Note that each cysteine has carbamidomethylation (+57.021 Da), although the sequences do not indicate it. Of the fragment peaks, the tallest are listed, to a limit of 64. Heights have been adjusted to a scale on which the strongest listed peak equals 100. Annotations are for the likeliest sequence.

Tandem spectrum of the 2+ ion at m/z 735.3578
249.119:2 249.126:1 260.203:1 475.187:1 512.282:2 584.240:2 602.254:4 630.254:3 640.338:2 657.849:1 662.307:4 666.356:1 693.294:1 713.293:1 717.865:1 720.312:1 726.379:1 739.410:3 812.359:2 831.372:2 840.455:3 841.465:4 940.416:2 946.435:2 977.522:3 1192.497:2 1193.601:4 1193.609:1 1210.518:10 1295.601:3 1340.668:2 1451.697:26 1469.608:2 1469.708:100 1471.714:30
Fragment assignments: y4 (512.282) | y5 +Q (640.338) | y6 +V (739.410) | y7 +T (840.455) | y8 +H (977.522) | y10 +TD (1193.601) | y11 +F (1340.668) | b5 (630.254) | b10 (1210.518) | b11 2+ +I (662.307) | b4-H2O (475.187) | b6-H2O (713.293) | b7-H2O (812.359) | b8-H2O (940.416) | b10-H2O (1192.497) | a2 (249.126) | prec (1469.708)
Putative IDs:
  EFTDHTVQHDIK (0.99)
Molecular formula: C64H96N18O22
Monoisotopic mass: 1468.6947 Da
Mass error: +4.3 ppm
Bonds covered: 9 of 11
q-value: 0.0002
Neutral mass: 1468.701 Da
Order taken from the database: T3-D4, H9-D10

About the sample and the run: The peptides result from digestion with trypsin. Measured on timsTOF Pro.